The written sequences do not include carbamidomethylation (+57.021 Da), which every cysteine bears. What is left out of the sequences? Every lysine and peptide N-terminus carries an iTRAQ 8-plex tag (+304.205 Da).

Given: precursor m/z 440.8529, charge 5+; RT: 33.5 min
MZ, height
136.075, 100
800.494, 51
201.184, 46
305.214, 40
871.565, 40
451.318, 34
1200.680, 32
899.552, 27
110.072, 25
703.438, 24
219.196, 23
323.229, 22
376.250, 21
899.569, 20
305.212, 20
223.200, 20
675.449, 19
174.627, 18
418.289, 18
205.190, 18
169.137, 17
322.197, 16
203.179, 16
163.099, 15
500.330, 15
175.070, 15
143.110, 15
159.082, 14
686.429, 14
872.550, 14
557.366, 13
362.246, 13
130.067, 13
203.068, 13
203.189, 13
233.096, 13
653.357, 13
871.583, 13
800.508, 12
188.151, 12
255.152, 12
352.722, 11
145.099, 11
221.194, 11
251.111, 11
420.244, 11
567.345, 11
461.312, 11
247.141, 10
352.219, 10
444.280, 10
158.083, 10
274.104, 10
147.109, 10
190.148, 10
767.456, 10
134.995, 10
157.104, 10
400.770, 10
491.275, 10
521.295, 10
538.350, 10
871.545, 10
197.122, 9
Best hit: RLEPVVSDAIYDSK (99%)
Error: -3.6 ppm; Explained intensity: 34%; Bonds covered: 7 of 13; Order not fixed by the main ion series: L2-E3, V6-D8, A9-D12
Peak annotations:
mz,ion
451.318,y1
538.350,y2
461.312,b1
703.438,b3
352.219,b3^2
800.494,b4
899.569,b5
1200.680,b8
557.366,b2-NH3
675.449,a3
871.565,a5
274.104,internal-SDA
136.075,imm Y
305.212,intact tag

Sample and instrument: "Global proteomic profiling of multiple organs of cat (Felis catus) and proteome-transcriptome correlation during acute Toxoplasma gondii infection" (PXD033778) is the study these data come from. The material is from Felis catus. Experimental condition: time: 7 days post-infection. The protein sample was treated with trypsin for digestion. The experiment used TripleTOF 5600 as its mass spectrometer.